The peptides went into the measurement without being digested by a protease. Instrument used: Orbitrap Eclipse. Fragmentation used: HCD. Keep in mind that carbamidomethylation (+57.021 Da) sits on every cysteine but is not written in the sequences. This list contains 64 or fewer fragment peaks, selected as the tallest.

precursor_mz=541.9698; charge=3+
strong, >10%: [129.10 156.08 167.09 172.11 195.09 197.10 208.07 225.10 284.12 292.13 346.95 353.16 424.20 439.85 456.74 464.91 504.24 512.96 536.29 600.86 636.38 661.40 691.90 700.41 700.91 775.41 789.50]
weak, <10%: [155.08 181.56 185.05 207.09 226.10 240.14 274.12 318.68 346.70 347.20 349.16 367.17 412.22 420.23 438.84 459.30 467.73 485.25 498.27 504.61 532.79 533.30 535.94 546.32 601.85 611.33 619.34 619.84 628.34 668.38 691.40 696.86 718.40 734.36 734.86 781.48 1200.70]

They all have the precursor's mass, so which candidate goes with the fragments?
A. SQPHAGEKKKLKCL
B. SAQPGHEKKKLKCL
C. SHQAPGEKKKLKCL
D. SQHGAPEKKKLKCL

C

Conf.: 0.99
Annotation: 155.08 int. PG | 197.10 a2+ | 207.09 b2-H2O+ | 225.10 b2+ | 274.12 y2-H2O+ | 284.12 int. PGE | 292.13 y2+ | 353.16 b3+ | 412.22 int. PGEK | 420.23 y3+ | 424.20 b4+ | 459.30 y7++ | 512.96 y13+++ | 536.29 p-NH3+++ | 600.86 y10++ | 636.38 y11++ | 661.40 y5+ | 691.40 y12-H2O++ | 691.90 y12-NH3++ | 700.41 y12++ | 700.91 y12++ isotope | 789.50 y6+ | 1200.70 y10+